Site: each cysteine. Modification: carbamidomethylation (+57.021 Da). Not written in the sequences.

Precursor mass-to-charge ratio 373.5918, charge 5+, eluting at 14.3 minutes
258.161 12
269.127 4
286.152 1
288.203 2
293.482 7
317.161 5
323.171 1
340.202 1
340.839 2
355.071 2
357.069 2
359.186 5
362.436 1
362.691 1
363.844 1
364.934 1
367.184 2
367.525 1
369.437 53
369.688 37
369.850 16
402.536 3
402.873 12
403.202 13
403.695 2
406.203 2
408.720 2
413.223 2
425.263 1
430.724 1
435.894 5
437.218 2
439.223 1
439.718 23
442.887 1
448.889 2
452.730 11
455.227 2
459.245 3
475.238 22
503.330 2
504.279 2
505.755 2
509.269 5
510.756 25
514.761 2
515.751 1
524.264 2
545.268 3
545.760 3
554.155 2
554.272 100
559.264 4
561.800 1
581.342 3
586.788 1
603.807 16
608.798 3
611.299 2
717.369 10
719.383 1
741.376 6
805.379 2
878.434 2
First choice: RQQVDDDLRDEIHPK
Confidence in the match: 90%
Runners-up: -
Modifications: none; Precursor mass error: -0.5 ppm; Intensity explained: 11%; Taxon: Myxococcus xanthus; Neutral mass: 1862.923 Da
Assignments: y6++ at 369.688; b3 at 413.223; y7-NH3++ at 439.223; y8++ at 504.279; y9++ at 561.800; y12-H2O++ at 717.369

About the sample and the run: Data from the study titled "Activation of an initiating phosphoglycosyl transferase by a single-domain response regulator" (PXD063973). The sample derives from Myxococcus xanthus DK 1622. Experimental condition: strain: DK1622 background; material: cells. Peptides were produced with trypsin as the protease. Which instrument and fragmentation? Orbitrap Exploris 480 and HCD.